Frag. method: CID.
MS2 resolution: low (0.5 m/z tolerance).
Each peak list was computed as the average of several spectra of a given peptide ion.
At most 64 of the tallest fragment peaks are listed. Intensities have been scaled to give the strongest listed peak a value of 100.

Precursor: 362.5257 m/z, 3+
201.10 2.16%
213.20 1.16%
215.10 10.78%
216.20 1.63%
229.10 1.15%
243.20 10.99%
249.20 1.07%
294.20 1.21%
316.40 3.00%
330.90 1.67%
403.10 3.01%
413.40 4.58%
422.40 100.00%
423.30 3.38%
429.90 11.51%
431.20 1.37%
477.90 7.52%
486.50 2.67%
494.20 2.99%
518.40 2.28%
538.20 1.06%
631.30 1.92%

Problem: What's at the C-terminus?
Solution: That is lysine (K).

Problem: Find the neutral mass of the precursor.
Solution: 1084.555 Da, which is the difference m/z − 1.00728 multiplied by 3.

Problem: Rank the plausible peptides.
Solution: IEPDLSHFK 99%

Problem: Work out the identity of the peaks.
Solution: a(2)+ (215.10), b(2)+ (243.20), y(5)++ (316.40), y(7)++ (422.40), y(8)-H2O++ (477.90), y(4)+ (518.40)